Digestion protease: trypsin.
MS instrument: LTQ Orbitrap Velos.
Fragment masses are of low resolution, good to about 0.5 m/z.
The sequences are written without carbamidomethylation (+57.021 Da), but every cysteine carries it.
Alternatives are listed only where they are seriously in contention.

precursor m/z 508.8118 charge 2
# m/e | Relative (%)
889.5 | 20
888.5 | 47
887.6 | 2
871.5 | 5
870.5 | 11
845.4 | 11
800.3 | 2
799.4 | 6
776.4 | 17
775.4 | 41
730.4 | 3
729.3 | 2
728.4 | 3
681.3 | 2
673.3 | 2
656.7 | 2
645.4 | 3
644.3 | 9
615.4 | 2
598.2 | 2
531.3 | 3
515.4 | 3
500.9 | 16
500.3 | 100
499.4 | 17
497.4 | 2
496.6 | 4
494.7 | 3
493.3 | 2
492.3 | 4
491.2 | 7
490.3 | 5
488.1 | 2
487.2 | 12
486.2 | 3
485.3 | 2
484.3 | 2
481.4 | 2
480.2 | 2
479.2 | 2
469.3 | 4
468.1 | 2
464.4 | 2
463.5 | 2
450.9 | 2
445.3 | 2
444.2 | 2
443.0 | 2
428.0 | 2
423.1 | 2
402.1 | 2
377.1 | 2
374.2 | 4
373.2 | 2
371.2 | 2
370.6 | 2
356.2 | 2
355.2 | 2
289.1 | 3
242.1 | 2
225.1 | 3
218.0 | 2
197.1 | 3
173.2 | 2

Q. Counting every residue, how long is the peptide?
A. The peptide is 9 residues long.

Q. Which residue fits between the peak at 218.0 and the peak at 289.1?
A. Here the gap is 71.1, a match for alanine (A) with its residue mass of 71.0.

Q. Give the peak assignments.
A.
218.0,y2
225.1,b2-NH3
242.1,b2
289.1,y3
373.2,b3
485.3,b4-NH3
515.4,y5
644.3,y6
645.4,y6 iso1
728.4,b6
729.3,b6 iso1
775.4,y7
776.4,y7 iso1
799.4,b7
800.3,b7 iso1
870.5,b8
888.5,y8
889.5,y8 iso1

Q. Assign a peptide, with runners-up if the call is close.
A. KLMEILAAK (confident)

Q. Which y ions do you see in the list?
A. y2, y3, y5, y6, y7 and y8.

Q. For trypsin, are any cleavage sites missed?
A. The peptide has 1, after K1.

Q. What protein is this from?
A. 5-carboxymethyl-2-hydroxymuconate Delta-isomerase (hpcD, A0A085RG86), residues 83 to 91.

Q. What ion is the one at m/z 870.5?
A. The peak at m/z 870.5 is the ion b8, which here means the first 8 residues (KLMEILAA), charge 1+.